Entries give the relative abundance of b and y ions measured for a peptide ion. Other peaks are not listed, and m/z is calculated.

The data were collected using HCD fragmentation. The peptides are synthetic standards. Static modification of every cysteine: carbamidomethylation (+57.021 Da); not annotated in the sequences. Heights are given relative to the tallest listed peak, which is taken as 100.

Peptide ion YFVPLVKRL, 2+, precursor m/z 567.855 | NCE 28
311.139,72 b_2
363.255,40 y_6++
410.207,11 b_3
412.789,24 y_7++
416.298,2 y_3
486.324,3 y_8++
515.366,4 y_4
628.450,4 y_5
725.503,100 y_6
824.572,15 y_7
971.640,2 y_8

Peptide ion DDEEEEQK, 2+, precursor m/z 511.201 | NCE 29
147.113,37 y_1
231.061,100 b_2
275.171,28 y_2
360.104,25 b_3
404.214,20 y_3
489.146,3 b_4
533.257,62 y_4
618.189,2 b_5
662.299,93 y_5
791.342,98 y_6
906.369,6 y_7

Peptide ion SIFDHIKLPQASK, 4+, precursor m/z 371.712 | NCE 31
147.113,29 y_1
201.123,33 b_2
234.145,20 y_2
265.650,41 y_5++
305.182,31 y_3
341.210,31 y_9+++
379.552,13 y_10+++
386.240,15 y_7++
428.575,32 y_11+++
433.241,13 y_4
442.782,5 y_8++
511.311,32 y_9++
530.293,100 y_5
568.825,18 y_10++
642.359,21 y_11++
643.377,29 y_6
771.472,25 y_7
884.556,14 y_8

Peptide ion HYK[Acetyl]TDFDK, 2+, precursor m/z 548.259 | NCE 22
147.113,57 y_1
262.140,24 y_2
301.130,81 b_2
344.158,4 b_5++
409.208,100 y_3
471.235,16 b_3
475.206,2 b_7++
479.729,31 y_7++
524.235,7 y_4
572.283,5 b_4
625.283,22 y_5
687.310,94 b_5
795.388,88 y_6
834.378,20 b_6
949.405,73 b_7
958.452,88 y_7

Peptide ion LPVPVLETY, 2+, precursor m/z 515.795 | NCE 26
182.081,100 y_1
211.144,10 b_2
283.129,65 y_2
310.213,20 b_3
412.171,2 y_3
506.334,18 b_5
525.255,3 y_4
619.418,19 b_6
721.377,7 y_6
748.460,49 b_7
849.508,41 b_8

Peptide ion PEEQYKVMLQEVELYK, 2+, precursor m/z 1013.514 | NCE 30
147.113,29 y_1
227.103,57 b_2
310.176,93 y_2
356.145,57 b_3
423.260,57 y_3
484.204,79 b_4
552.303,50 y_4
647.267,71 b_5
651.371,36 y_5
688.332,36 b_11++
737.866,21 b_12++
775.362,57 b_6
780.414,29 y_6
802.387,86 b_13++
858.929,29 b_14++
874.430,79 b_7
900.466,50 y_14++
908.472,29 y_7
1021.556,50 y_8
1118.555,29 b_9
1152.597,100 y_9
1246.614,7 b_10
1251.665,79 y_10
1375.656,7 b_11
1379.760,50 y_11
1542.824,29 y_12
1603.767,21 b_13
1716.851,7 b_14

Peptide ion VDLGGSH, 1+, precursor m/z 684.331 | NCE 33
156.077,100 y_1
243.109,32 y_2
300.130,21 y_3
357.152,42 y_4
470.236,43 y_5
585.263,10 y_6

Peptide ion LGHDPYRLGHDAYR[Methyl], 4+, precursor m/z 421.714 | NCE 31
171.113,5 b_2
189.135,11 y_1
308.172,5 b_3
338.164,3 y_5++
352.198,13 y_2
382.865,2 b_10+++
420.212,13 b_7++
421.219,52 y_10+++
423.235,21 y_3
459.562,6 y_11+++
501.267,4 y_8++
505.248,12 y_12+++
524.255,15 y_13+++
538.262,22 y_4
573.794,1 b_10++
582.799,20 y_9++
631.325,100 y_10++
675.321,1 y_5
688.839,27 y_11++
732.342,4 y_6
839.416,8 b_7
845.426,3 y_7

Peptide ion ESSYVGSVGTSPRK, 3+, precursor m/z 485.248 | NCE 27
217.082,2 b_2
323.188,5 y_6++
372.722,7 y_7++
400.267,3 y_3
416.238,7 y_8++
444.749,100 y_9++
487.299,5 y_4
494.283,62 y_10++
575.814,12 y_11++
588.346,4 y_5
619.330,15 y_12++
645.368,18 y_6
662.846,4 y_13++
744.436,2 y_7
888.490,4 y_9

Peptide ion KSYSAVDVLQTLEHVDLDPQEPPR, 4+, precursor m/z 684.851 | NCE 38
175.119,38 y_1
185.116,5 y_3++
216.134,2 b_2
272.172,11 y_2
362.193,36 y_6++
369.224,100 y_3
379.198,5 b_3
466.230,3 b_4
482.261,3 b_9++
498.267,30 y_4
537.267,17 b_5
626.326,26 y_5
636.335,16 b_6
651.826,5 y_11++
716.347,3 y_12++
723.378,88 y_6
751.362,52 b_7
772.889,3 y_13++
786.407,8 b_14++
822.411,8 b_22+++
823.413,7 y_14++
835.941,4 b_15++
838.405,5 y_7
850.430,27 b_8
893.455,7 b_16++
943.984,3 y_16++
951.489,4 y_8
963.515,8 b_9
1007.510,6 b_18++
1066.516,13 y_9
1165.585,10 y_10
1302.644,3 y_11

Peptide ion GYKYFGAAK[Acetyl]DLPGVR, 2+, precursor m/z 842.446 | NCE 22
175.119,17 y_1
349.187,24 b_3
428.262,76 y_4
512.250,59 b_4
541.346,78 y_5
656.373,25 y_6
659.319,51 b_5
668.356,8 y_12++
716.340,14 b_6
732.404,79 y_13++
787.377,29 b_7
826.478,28 y_7
858.414,21 b_8
897.515,41 y_8
968.552,18 y_9
1025.574,96 y_10
1028.520,19 b_9
1143.547,55 b_10
1172.642,100 y_11
1256.631,46 b_11
1335.706,79 y_12
1509.774,11 b_14